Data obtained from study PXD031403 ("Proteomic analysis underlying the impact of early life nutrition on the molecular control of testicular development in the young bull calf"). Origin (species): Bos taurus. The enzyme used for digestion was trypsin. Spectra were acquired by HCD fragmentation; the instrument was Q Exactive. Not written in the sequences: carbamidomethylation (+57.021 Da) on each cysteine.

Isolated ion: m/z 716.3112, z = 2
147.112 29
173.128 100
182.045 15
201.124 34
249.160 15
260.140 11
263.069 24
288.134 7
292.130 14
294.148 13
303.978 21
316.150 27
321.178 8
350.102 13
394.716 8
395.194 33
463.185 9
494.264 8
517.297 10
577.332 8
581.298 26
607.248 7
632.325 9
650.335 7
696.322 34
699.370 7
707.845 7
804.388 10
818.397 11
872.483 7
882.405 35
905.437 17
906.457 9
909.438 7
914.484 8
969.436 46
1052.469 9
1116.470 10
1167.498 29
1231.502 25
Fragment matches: 147.112: y1, 294.148: y2, 395.194: y3, 494.264: y4, 581.298: y5, 696.322: y6, 882.405: y7, 969.436: y8, 1116.470: y9, 1231.502: y10, 201.124: b2, 316.150: b3, 463.185: b4, 517.297: y5-CH4SO, 632.325: y6-CH4SO, 905.437: y8-CH4SO, 1052.469: y9-CH4SO, 1167.498: y10-CH4SO, 607.248: y10-H2O++, 173.128: a2, 263.069: int. DM[Oxidation], 350.102: int. DM[Oxidation]S
First choice: SIDM[Oxidation]SWDSVTM[Oxidation]K 99%
Calculated monoisotopic mass: 1430.6058 Da
Mass error: +1.5 ppm
Intensity explained: 75%
Bond coverage: 10 of 11